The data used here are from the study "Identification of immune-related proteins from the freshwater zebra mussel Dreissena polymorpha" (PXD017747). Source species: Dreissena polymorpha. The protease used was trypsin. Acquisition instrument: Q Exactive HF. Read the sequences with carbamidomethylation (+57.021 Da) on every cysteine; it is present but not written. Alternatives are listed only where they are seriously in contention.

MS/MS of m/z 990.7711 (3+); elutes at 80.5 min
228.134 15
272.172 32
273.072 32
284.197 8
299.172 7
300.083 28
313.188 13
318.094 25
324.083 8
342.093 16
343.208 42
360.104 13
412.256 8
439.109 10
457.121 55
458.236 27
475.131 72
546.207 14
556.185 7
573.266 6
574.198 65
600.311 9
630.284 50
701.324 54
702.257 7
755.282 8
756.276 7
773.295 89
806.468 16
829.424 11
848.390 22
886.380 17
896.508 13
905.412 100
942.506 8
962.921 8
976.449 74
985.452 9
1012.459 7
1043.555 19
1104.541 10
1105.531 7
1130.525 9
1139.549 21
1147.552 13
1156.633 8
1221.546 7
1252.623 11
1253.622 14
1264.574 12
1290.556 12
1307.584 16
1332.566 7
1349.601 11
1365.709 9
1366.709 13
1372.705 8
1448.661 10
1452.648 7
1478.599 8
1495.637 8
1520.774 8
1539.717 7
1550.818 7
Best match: CDDSDVAALVVDNGSGMCKAGFAGDDAPR
P(correct): 0.90
Modifications: only the fixed ones
Chemical formula: C119H188N36O47S3
Bond coverage: 14 of 28
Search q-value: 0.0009
From protein: Uncharacterized protein (DPMN_085239, A0A9D3YGI0)
Location: 2-30
Precursor neutral mass: 2969.291 Da
Order not fixed by the main ion series: C1-L9, V11-S15, G16-M17, P28-R29
Annotation:
228.134 15 unassigned
272.172 32 y(2)
273.072 32 unassigned
284.197 8 int ALV
299.172 7 unassigned
300.083 28 int DDS-18
313.188 13 unassigned
318.094 25 int DDS
324.083 8 unassigned
342.093 16 unassigned
343.208 42 y(3)
360.104 13 unassigned
412.256 8 unassigned
439.109 10 unassigned
457.121 55 unassigned
458.236 27 y(4)
475.131 72 unassigned
546.207 14 unassigned
556.185 7 unassigned
573.266 6 y(5)
574.198 65 unassigned
600.311 9 unassigned
630.284 50 y(6)
701.324 54 y(7)
702.257 7 unassigned
755.282 8 unassigned
756.276 7 unassigned
773.295 89 unassigned
806.468 16 unassigned
829.424 11 unassigned
848.390 22 y(8)
886.380 17 unassigned
896.508 13 unassigned
905.412 100 y(9)
942.506 8 unassigned
962.921 8 y(19)^2
976.449 74 y(10)
985.452 9 unassigned
1012.459 7 y(20)^2
1043.555 19 unassigned
1104.541 10 y(11)
1105.531 7 unassigned
1130.525 9 unassigned
1139.549 21 unassigned
1147.552 13 unassigned
1156.633 8 unassigned
1221.546 7 unassigned
1252.623 11 unassigned
1253.622 14 unassigned
1264.574 12 y(12)
1290.556 12 unassigned
1307.584 16 unassigned
1332.566 7 unassigned
1349.601 11 unassigned
1365.709 9 unassigned
1366.709 13 unassigned
1372.705 8 unassigned
1448.661 10 unassigned
1452.648 7 y(14)
1478.599 8 unassigned
1495.637 8 unassigned
1520.774 8 unassigned
1539.717 7 unassigned
1550.818 7 unassigned